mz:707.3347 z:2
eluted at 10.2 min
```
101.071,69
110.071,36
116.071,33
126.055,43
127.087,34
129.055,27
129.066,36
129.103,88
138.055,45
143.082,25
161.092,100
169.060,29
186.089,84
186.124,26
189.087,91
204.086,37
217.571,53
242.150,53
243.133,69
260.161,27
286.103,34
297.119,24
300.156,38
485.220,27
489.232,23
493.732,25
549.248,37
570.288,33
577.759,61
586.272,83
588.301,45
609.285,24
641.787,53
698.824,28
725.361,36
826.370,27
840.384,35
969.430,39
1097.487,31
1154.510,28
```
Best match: TSDGKVHDEQGQL [0.99]
PTMs: none
Elemental formula: C57H92N18O24
Monoisotopic mass: 1412.6532 Da
Precursor mass error: +1.2 ppm
Explained intensity: 65%
Bonds covered: 9 of 12
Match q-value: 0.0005
Protein match: Uncharacterized protein (HERILL_LOCUS6160, A0A7R8UMF6)
Position in protein: 46-58
Protein's organism: Hermetia illucens
Peak labels: 161.092 [a2+], 189.087 [b2+], 186.089 [internal QG], 101.071 [imm. Q], 243.133 [y2-NH3+], 577.759 [b11++], 641.787 [b12++], 242.150 [y2-H2O+], 588.301 [b6+], 969.430 [b9+], 300.156 [y3-NH3+], 549.248 [b10++], 110.071 [imm. H], 725.361 [b7+], 840.384 [b8+], 286.103 [b3-H2O+], 570.288 [b6-H2O+], 1097.487 [b10+], 698.824 [parent-NH3++], 1154.510 [b11+], 826.370 [y7+], 260.161 [y2+], 485.220 [b9++], 186.124 [internal GK], 489.232 [b5+]

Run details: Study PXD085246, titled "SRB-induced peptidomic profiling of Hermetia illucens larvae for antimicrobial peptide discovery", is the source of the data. Sample organism: Hermetia illucens. Whole larvae collected 24 h after injection were ground in liquid nitrogen and lysed in 8 M urea with protease inhibitor, sonicated and centrifuged; peptides were collected by ultrafiltration and analysed by EASY-nLC 1200 nanoLC-MS/MS on a Q Exactive HF-X. Experimental condition: material: whole larvae; time: fifth-instar larvae, 24 h after challenge; treatment: untreated control; extract: 8 M urea lysate, ultrafiltration filtrate (peptides). The peptides under study were measured in the absence of a protease digestion step. Data were collected with HCD fragmentation on Q Exactive HF-X.